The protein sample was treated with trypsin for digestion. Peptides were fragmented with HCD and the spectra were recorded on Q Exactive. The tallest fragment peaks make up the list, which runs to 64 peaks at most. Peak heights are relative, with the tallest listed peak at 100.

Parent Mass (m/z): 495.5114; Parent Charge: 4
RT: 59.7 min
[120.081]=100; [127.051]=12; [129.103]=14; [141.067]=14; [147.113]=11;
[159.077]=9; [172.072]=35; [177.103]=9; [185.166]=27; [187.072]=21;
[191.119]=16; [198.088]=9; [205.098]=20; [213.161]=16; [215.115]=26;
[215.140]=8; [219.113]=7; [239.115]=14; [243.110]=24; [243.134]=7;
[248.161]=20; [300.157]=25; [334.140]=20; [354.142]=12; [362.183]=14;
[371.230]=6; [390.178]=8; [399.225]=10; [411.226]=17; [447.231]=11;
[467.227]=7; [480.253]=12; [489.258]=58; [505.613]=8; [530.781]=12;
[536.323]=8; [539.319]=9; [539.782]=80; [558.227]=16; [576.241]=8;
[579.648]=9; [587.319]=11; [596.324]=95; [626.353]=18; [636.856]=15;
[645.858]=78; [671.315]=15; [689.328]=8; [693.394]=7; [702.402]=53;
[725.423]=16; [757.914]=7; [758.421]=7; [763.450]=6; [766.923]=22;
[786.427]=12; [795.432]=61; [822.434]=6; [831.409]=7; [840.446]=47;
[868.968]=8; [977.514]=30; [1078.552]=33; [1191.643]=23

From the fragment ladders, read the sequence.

The precursor at m/z 495.5114, charge 4+, has a neutral mass of 1978.016 Da.

Reading from the C-terminal end, the y series starts at water plus a proton (19.018):
y1 147.113: +128.095 = K
y2 248.161: +101.048 = T
y3 411.226: +163.065 = Y
y4 539.319: +128.093 = K
y5 626.353: +87.034 = S
y6 725.423: +99.070 = V
y7 840.446: +115.023 = D
y8 977.514: +137.068 = H
y9 1078.552: +101.038 = T
y10 1191.643: +113.091 = L/I
The gap from the last y ion to the whole peptide (MH+) is 787.38, which corresponds to an unresolved gap

b ions: N-terminus first, starting mass one proton (1.007):
b? 172.072: +171.065 = a mass that would fit G + N
b? 243.110: +71.038 = A
b? 390.178: +147.068 = F
b? 576.241: +186.063 = a mass that would fit W, or A + D, or E + G
b? 689.328: +113.087 = L/I

The complement of y 1191.643 lies 99.06 from b 689.328: V

Result: [171.065 Da]AF[186.063 Da]LVLTHDVSKYTK, incomplete where a mass is shown. Any L could be I.

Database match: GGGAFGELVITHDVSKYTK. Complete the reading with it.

The gap of 171.065 is GGG, calculated 171.064.
The gap of 186.063 is GE, calculated 186.064.
Whole peptide: calculated 1978.016 Da, measured 1978.016.

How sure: 99%
Peak assignments:
- Imm-F, 120.08
- y(1)-18, 129.10
- y(1), 147.11
- internal-GE-28, 159.08
- b(3), 172.07
- internal-FG-28, 177.10
- internal-LV-28, 185.17
- internal-GE, 187.07
- internal-AF-28, 191.12
- internal-FG, 205.10
- internal-LV, 213.16
- a(4), 215.12
- internal-IT, 215.14
- internal-AF, 219.11
- internal-TH, 239.12
- b(4), 243.11
- internal-EL, 243.13
- y(2), 248.16
- internal-GEL, 300.16
- internal-FGE, 334.14
- internal-THD, 354.14
- a(5), 362.18
- b(5), 390.18
- internal-GELV, 399.23
- y(3), 411.23
- internal-ITHD, 467.23
- y(8)-18^2, 480.25
- y(8)^2, 489.26
- y(9)-18^2, 530.78
- y(4), 539.32
- y(9)^2, 539.78
- b(7), 576.24
- y(15)^3, 579.65
- y(10)-18^2, 587.32
- y(10)^2, 596.32
- y(5), 626.35
- y(11)-18^2, 636.86
- y(11)^2, 645.86
- b(8)-18, 671.32
- b(8), 689.33
- y(12)-18^2, 693.39
- y(12)^2, 702.40
- y(6), 725.42
- y(13)-18^2, 757.91
- y(13)-18^2+i, 758.42
- y(13)^2, 766.92
- y(14)-18^2, 786.43
- y(14)^2, 795.43
- y(7)-18, 822.43
- y(7), 840.45
- y(15)^2, 868.97
- y(8), 977.51
- y(9), 1078.55
- y(10), 1191.64